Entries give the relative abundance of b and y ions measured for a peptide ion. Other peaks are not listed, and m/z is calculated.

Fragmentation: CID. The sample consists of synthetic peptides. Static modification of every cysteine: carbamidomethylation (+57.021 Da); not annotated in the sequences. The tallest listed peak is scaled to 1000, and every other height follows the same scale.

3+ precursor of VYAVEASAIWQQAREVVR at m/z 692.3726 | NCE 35
[
263.139(80) [b(2)]
334.176(80) [b(3)]
429.251(20) [y(7)²⁺]
433.245(30) [b(4)]
493.281(10) [y(8)²⁺]
562.287(30) [b(5)]
586.320(80) [y(9)²⁺]
633.324(30) [b(6)]
642.862(40) [y(10)²⁺]
678.381(60) [y(11)²⁺]
721.897(130) [y(12)²⁺]
757.415(200) [y(13)²⁺]
821.937(460) [y(14)²⁺]
851.931(10) [b(15)²⁺]
871.471(290) [y(15)²⁺]
904.477(10) [b(9)]
906.989(1000) [y(16)²⁺]
988.521(70) [y(17)²⁺]
]

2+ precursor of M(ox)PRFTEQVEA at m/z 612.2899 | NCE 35
[
219.098(30) [y(2)]
318.166(20) [y(3)]
446.225(20) [y(4)]
453.711(130) [b(7)²⁺]
503.245(320) [b(8)²⁺]
567.766(1000) [b(9)²⁺]
649.313(20) [b(5)]
778.355(50) [b(6)]
906.414(120) [b(7)]
1005.482(250) [b(8)]
]

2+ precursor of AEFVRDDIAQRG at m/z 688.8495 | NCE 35
[
232.140(20) [y(2)]
348.155(50) [b(3)]
360.199(40) [y(3)]
431.236(80) [y(4)]
447.224(10) [b(4)]
465.741(10) [y(8)²⁺]
473.735(10) [b(8)²⁺]
509.254(10) [b(9)²⁺]
515.275(40) [y(9)²⁺]
544.320(880) [y(5)]
573.283(40) [b(10)²⁺]
588.810(1000) [y(10)²⁺]
603.325(80) [b(5)]
651.333(190) [b(11)²⁺]
653.331(70) [y(11)²⁺]
659.347(350) [y(6)]
718.352(280) [b(6)]
774.374(180) [y(7)]
833.379(890) [b(7)]
930.475(10) [y(8)]
946.463(140) [b(8)]
1017.500(140) [b(9)]
1145.559(60) [b(10)]
]

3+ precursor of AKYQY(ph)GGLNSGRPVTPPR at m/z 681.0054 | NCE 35
[
200.139(20) [b(2)]
363.203(50) [b(3)]
369.224(70) [y(3)]
440.262(20) [y(8)²⁺]
470.272(30) [y(4)]
483.778(40) [y(9)²⁺]
540.799(60) [y(10)²⁺]
597.341(40) [y(11)²⁺]
625.852(20) [y(12)²⁺]
654.363(330) [y(13)²⁺]
666.393(160) [y(6)]
734.291(20) [b(5)]
736.838(10) [b(13)²⁺]
775.877(290) [y(14)²⁺]
791.312(30) [b(6)]
822.494(20) [y(7)]
836.896(10) [b(15)²⁺]
839.907(20) [y(15)²⁺]
885.422(10) [b(16)²⁺]
921.438(1000) [y(16)²⁺]
961.418(10) [b(8)]
]